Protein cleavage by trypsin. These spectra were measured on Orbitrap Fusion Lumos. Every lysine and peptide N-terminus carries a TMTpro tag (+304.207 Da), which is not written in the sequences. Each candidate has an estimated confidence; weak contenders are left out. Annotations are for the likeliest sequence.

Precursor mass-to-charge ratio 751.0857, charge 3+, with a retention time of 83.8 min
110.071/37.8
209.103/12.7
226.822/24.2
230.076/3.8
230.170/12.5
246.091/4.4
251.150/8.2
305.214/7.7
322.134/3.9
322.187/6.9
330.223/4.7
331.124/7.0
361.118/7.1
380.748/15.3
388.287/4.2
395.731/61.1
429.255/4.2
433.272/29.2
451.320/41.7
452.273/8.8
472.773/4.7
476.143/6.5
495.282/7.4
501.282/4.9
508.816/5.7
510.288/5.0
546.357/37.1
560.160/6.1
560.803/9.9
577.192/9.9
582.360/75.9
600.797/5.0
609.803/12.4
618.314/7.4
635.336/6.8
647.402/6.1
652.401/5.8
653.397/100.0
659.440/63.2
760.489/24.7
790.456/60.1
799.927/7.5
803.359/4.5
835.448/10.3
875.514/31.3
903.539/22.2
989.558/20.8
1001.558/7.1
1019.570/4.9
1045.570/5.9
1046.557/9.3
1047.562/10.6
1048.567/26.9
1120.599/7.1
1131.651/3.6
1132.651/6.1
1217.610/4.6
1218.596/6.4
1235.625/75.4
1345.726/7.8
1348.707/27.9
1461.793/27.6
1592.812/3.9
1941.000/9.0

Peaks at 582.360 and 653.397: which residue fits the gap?
The interval measures 71.037 and matches alanine (A), residue mass 71.037.

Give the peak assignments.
[(110.071, "Imm-H"), (209.103, "internal-HA"), (230.076, "internal-DN"), (246.091, "internal-NM"), (251.150, "internal-LH"), (305.214, "whole tag"), (322.187, "internal-LHA"), (331.124, "internal-TDN"), (361.118, "internal-DNM"), (395.731, "y4 2+"), (433.272, "b1"), (451.320, "y1"), (452.273, "y5 2+"), (476.143, "internal-DNMD"), (508.816, "y6 2+"), (546.357, "b2"), (582.360, "y2"), (653.397, "y3"), (659.440, "b3"), (760.489, "b4"), (790.456, "y4"), (799.927, "b11 2+"), (835.448, "b12 2+"), (875.514, "b5"), (903.539, "y5"), (989.558, "b6"), (1120.599, "b7"), (1131.651, "y7"), (1217.610, "b8-H2O"), (1218.596, "b8-NH3"), (1235.625, "b8"), (1348.707, "b9"), (1461.793, "b10"), (1592.812, "y11")]

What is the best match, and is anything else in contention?
QLLTDNMDILHAMK 99%

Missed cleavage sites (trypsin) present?
Zero missed sites.

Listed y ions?
y1, y2, y3, y4, y5, y6, y7 and y11.

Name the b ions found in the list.
b1, b2, b3, b4, b5, b6, b7, b8, b9, b10, b11 and b12.

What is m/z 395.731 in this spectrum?
The signal at m/z 395.731 corresponds to y4 2+, namely the last 4 residues (HAMK), charge 2+.